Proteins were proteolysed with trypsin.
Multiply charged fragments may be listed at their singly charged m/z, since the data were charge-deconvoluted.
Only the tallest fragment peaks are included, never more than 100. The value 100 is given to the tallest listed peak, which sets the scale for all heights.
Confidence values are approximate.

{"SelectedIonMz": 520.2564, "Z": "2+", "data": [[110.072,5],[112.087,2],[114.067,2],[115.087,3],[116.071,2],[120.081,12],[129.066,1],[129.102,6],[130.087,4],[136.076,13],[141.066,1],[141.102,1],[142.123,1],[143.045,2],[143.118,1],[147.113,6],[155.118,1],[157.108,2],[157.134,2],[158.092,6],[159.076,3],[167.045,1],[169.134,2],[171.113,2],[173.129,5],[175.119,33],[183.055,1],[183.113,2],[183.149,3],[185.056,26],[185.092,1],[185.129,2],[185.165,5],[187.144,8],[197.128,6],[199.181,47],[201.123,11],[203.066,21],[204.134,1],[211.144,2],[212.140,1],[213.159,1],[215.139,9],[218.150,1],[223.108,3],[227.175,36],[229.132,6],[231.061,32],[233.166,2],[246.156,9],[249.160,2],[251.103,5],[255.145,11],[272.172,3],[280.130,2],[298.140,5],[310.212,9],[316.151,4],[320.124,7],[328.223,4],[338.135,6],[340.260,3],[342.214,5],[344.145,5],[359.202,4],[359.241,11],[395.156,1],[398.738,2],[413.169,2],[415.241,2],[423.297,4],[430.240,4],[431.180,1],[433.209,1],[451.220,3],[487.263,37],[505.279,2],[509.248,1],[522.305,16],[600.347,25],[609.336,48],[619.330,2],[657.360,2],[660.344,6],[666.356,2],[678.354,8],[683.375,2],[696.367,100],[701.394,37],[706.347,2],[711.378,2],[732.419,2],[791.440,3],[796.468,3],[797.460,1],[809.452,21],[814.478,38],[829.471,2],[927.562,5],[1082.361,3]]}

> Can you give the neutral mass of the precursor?
Taking the proton mass 1.00728 off the m/z and then multiplying by 2 gives 1038.498 Da.

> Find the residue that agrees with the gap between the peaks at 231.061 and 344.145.
For a gap of 113.084, the match is leucine or isoleucine (L/I), with residue mass 113.084.

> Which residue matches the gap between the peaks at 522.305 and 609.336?
A difference of 87.031 is observed; it matches serine (S), residue mass 87.032.

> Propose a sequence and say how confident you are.
DDLSSYLAR
Chance of being right: 99%
Close rivals: n/a

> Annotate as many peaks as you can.
ion	m/z
y1	175.119
y2	246.156
y3	359.241
y4	522.305
y5	609.336
y6	696.367
y7	809.452
b2	231.061
b3	344.145
b4	431.180
y1-H2O	157.108
y1-NH3	158.092
y2-NH3	229.132
y3-NH3	342.214
y4-NH3	505.279
y6-H2O	678.354
y7-H2O	791.440
b4-H2O	413.169
a2	203.066
a3	316.151
internal-LA-CO	157.134
internal-LS-CO	173.129
internal-LS-H2O	183.113
internal-LA	185.129
internal-LS	201.123
internal-SY-CO	223.108
internal-SY	251.103
internal-SSY-H2O	320.124
internal-SSY	338.135
internal-LSSY	451.220
Imm-R-NH3	112.087
Imm-Y	136.076

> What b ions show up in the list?
b2, b3 and b4.

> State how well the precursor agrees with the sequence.
From the calculated m/z, 520.2564, an error of +0.1 ppm follows.